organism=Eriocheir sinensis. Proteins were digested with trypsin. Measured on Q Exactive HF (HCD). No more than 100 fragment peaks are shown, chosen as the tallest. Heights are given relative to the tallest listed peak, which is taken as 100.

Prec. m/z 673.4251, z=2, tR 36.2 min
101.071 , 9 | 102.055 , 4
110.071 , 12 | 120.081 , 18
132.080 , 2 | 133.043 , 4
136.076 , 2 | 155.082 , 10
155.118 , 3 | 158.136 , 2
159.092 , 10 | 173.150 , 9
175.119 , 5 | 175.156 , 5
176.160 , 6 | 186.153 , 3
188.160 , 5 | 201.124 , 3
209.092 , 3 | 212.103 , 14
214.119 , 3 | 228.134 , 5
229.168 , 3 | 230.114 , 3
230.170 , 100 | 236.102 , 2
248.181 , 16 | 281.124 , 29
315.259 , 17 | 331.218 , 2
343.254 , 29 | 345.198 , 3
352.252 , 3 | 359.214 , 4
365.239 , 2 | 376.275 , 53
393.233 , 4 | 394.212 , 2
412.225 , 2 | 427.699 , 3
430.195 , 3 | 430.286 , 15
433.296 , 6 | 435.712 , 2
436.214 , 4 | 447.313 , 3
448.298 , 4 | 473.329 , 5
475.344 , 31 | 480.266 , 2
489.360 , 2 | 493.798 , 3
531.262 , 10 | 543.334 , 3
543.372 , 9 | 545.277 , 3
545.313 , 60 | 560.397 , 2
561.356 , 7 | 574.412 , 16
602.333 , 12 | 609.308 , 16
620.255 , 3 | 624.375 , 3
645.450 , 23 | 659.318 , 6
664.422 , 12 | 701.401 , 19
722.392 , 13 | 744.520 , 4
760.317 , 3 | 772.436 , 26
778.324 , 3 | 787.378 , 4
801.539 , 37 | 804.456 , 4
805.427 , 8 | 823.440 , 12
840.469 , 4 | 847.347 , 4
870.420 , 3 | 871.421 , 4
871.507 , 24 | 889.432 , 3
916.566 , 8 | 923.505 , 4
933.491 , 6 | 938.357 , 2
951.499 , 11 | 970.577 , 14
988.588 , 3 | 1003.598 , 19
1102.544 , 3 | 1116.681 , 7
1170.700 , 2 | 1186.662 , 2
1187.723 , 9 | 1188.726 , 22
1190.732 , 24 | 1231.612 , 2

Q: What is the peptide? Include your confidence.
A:
- [TMT6plex]-LSN[Deamidated]GVAVVK[TMT6plex] [0.99]

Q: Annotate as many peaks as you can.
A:
228.13 → int(GVA)
230.17 → cleaved tag
315.26 → a1
343.25 → b1
376.28 → y1
430.29 → b2
475.34 → y2
545.31 → b3
574.41 → y3
602.33 → b4
645.45 → y4
664.42 → precursor-H2O(2+)
701.40 → b5
744.52 → y5
772.44 → b6
801.54 → y6
871.51 → b7
916.57 → y7
970.58 → b8
1003.60 → y8

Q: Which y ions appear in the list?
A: y1, y2, y3, y4, y5, y6, y7 and y8.

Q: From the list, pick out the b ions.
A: b1, b2, b3, b4, b5, b6, b7 and b8.